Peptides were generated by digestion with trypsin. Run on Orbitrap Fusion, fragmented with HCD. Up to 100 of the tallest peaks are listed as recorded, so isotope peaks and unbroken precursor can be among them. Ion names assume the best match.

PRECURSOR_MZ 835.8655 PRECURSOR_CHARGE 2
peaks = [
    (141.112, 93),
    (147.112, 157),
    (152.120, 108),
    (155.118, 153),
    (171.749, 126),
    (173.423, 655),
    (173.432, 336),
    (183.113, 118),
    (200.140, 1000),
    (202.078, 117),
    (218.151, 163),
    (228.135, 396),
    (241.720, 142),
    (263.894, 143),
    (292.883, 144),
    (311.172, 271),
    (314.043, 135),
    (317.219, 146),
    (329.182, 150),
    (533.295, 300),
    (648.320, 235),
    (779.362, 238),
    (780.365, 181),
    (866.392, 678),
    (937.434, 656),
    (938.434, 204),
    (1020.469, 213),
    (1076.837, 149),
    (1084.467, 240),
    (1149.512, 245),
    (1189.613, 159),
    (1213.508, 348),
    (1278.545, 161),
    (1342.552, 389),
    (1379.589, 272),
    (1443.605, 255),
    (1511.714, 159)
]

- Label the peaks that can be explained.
  147.112	y1 +K
218.151	y2 +A
317.219	y3 +V
533.295	y5 +ES
648.320	y6 +D
779.362	y7 +M
866.392	y8 +S
937.434	y9 +A
1084.467	y10 +M[Oxidation]
1213.508	y11 +E
1342.552	y12 +E
1443.605	y13 +T
228.135	b2 +NL
329.182	b3 +T
1020.469	y10-CH4SO
1149.512	y11-CH4SO
311.172	b3-H2O
200.140	a2
780.365	y7 iso1
938.434	y9 iso1

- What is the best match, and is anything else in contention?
  NLTEEM[Oxidation]ASMDESVAK, probability 98%

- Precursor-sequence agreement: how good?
  Calculation gives m/z 835.8660, hence an error of -0.6 ppm.

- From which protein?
  Myosin heavy chain, fast skeletal muscle-like (LOC106593196, A0ABM3E517, Salmo salar), residues 981 to 995 (not unique: other genes encoding it, 29).